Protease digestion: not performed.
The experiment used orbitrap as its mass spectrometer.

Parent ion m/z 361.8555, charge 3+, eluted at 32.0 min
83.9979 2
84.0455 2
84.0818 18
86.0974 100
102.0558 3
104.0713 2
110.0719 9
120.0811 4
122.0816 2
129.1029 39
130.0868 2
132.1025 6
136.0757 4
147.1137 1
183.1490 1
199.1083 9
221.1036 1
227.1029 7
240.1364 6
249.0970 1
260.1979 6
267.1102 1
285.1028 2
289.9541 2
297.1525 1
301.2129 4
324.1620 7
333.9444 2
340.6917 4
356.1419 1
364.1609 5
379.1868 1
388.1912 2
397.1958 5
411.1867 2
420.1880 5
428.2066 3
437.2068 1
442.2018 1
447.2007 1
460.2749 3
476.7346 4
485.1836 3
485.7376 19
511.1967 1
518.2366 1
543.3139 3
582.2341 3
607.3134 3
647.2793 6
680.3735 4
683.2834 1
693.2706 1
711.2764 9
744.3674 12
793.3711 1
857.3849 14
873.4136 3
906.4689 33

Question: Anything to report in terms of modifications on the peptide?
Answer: Yes. The peptide carries the following: oxidation on M5.

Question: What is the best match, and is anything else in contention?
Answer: LPEHM[+15.9949]AEKL [99%]

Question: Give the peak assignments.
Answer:
* 84.0455 = Imm-E-H2O
* 84.0818 = Imm-K-NH3
* 86.0974 = Imm-L/I
* 102.0558 = Imm-E
* 110.0719 = Imm-H
* 132.1025 = y(1)
* 183.1490 = a(2)
* 199.1083 = internal-PE-CO
* 227.1029 = internal-PE
* 249.0970 = internal-EH-H2O
* 260.1979 = y(2)
* 267.1102 = internal-EH
* 285.1028 = internal-HM[+15.9949]
* 324.1620 = y(8)+++
* 356.1419 = internal-HM[+15.9949]A
* 364.1609 = internal-PEH
* 428.2066 = y(7)-H2O++
* 437.2068 = y(7)++
* 460.2749 = y(4)
* 476.7346 = b(8)++
* 485.1836 = internal-EHM[+15.9949]A
* 485.7376 = y(8)++
* 511.1967 = internal-PEHM[+15.9949]
* 543.3139 = y(5)-CH4SO
* 582.2341 = internal-PEHM[+15.9949]A
* 607.3134 = y(5)
* 680.3735 = y(6)-CH4SO
* 711.2764 = internal-PEHM[+15.9949]AE
* 744.3674 = y(6)
* 873.4136 = y(7)
* 906.4689 = y(8)-CH4SO